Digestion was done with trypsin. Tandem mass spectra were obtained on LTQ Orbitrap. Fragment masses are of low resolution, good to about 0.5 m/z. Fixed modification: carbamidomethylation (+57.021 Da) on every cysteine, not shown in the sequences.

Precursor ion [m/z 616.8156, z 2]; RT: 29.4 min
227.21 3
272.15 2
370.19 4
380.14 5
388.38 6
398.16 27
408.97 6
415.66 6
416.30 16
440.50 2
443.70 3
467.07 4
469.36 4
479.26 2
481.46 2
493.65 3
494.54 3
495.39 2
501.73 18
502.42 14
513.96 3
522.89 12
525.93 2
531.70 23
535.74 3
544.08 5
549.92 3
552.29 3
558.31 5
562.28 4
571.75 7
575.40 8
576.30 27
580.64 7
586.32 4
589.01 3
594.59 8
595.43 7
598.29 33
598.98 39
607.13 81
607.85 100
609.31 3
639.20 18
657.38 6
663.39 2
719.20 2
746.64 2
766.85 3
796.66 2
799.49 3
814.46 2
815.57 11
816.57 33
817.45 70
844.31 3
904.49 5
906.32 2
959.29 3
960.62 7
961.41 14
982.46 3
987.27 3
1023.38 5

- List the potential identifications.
  GLTGSPGSPGPDGK[Label:13C(6)] (prob. 99%)

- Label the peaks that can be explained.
  479.26  y5
576.30  y6
663.39  y7
817.45  y9
904.49  y10
961.41  y11
531.70  y12++
272.15  b3
416.30  b5
657.38  b8
558.31  y6-H2O
799.49  y9-H2O
522.89  y12-H2O++
398.16  b5-H2O
552.29  b7-H2O
639.20  b8-H2O
607.85  p-H2O++

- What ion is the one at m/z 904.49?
  m/z: 904.49 | Ion: y10 | Description: the last 10 residues (SPGSPGPDGK), charge 1+

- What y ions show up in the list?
  y5, y6, y7, y9, y10, y11 and y12.